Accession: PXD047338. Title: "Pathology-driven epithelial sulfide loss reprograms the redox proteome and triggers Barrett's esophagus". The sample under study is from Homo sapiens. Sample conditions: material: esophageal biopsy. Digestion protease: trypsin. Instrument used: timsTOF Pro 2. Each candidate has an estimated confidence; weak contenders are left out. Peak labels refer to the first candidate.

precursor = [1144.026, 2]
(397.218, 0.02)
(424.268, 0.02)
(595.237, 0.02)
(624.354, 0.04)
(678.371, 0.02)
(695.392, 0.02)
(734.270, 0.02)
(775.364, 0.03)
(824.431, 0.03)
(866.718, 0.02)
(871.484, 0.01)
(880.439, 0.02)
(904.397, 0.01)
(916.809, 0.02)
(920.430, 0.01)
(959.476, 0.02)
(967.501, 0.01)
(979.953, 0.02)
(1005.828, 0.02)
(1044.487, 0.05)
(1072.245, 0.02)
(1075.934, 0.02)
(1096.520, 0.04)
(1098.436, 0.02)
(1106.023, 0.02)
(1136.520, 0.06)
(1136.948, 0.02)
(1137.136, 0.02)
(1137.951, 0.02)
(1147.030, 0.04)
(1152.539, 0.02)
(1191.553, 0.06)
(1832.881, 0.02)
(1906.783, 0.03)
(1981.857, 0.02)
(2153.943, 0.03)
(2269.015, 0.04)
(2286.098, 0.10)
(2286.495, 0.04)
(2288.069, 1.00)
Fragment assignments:
m/z 880.439: y7
m/z 1096.520: y9
m/z 1044.487: b10
m/z 1191.553: b11
Suggested sequence: GTFLHSENSAFESWNAHQPK (confidence 0.60)
Measured neutral mass: 2286.037 Da